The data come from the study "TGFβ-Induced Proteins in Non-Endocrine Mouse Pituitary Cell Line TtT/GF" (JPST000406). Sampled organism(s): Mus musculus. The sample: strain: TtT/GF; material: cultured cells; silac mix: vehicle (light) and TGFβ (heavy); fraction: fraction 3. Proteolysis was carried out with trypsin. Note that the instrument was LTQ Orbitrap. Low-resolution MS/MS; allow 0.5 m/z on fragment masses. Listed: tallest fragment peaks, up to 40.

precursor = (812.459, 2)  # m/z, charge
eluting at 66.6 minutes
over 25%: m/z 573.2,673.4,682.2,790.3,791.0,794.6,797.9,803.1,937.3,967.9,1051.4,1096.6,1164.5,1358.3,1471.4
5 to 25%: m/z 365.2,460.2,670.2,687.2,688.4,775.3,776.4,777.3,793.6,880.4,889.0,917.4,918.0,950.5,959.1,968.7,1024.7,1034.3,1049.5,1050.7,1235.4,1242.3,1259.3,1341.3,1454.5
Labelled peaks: 365.2 (y3+ +VLK[+6.0201]); 880.4 (y8+); 937.3 (y9+ +G); 1051.4 (y10+ +N); 1164.5 (y11+ +L); 1235.4 (y12+ +A); 682.2 (y13++ +Q); 460.2 (b4+); 573.2 (b5+ +L); 687.2 (b6+ +N); 1259.3 (b12+); 1358.3 (b13+ +V); 1471.4 (b14+ +L); 1034.3 (y10-NH3+); 673.4 (y13-H2O++); 670.2 (b6-NH3+); 1242.3 (b12-NH3+); 1341.3 (b13-NH3+); 1454.5 (b14-NH3+); 803.1 (p-H2O++)
Proposed sequence: IFQALNGATDEVVLK[+6.0201] [high, 99%]
Mods: a heavy SILAC label on K15
Elemental formula: C67[13C]6H120N18O23
Explained intensity: 52%
Bonds covered: 9 of 14
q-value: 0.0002
From protein: Procollagen-lysine,2-oxoglutarate 5-dioxygenase 2 (Plod2, Q9R0B9)
Protein positions: 218-232
Protein's organism: Mus musculus